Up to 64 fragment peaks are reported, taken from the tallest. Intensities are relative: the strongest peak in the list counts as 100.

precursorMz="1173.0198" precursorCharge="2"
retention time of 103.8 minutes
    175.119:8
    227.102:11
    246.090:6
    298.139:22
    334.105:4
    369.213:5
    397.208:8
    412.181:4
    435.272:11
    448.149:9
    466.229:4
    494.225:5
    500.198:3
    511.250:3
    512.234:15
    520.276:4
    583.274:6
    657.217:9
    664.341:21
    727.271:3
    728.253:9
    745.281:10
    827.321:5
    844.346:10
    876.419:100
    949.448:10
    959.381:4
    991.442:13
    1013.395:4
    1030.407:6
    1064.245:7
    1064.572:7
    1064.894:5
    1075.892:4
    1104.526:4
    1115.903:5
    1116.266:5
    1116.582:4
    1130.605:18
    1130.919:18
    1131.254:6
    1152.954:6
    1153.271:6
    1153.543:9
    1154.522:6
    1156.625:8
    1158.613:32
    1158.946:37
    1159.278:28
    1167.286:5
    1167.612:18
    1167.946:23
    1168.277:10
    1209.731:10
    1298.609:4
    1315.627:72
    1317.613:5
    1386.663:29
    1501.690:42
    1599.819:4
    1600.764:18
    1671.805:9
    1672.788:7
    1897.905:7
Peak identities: y1 (175.119) | internal PE (227.102) | internal MN (246.090) | internal PEA (298.139) | b3 (334.105) | internal PEAV (397.208) | internal NPEA (412.181) | y3 (435.272) | b4 (448.149) | internal PEAVD (512.234) | internal PEAVDA (583.274) | b6-NH3 (657.217) | y5 (664.341) | b7-H2O (727.271) | b7-NH3 (728.253) | b7 (745.281) | b8-NH3 (827.321) | b8 (844.346) | y7 (876.419) | y17++ (949.448) | b9 (959.381) | y8 (991.442) | b10-NH3 (1013.395) | b10 (1030.407) | y9 (1104.526) | y11-NH3 (1298.609) | y11 (1315.627) | y12 (1386.663) | y13 (1501.690) | y14 (1600.764) | y15 (1671.805) | y17 (1897.905)
Proposed peptide: SDMNPEAVDAPNLDPDNDFIR
Estimated probability: 99%
Other candidates: none in contention
Mods: none
Formula: C98H149N27O38S
Monoisotopic mass: 2344.0278 Da
Precursor mass error: -1.2 ppm
Share of listed intensity explained: 61%

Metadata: The sample under study is from Nematostella vectensis. Digestion was done with trypsin. Fragmentation by HCD; spectra measured on Q Exactive.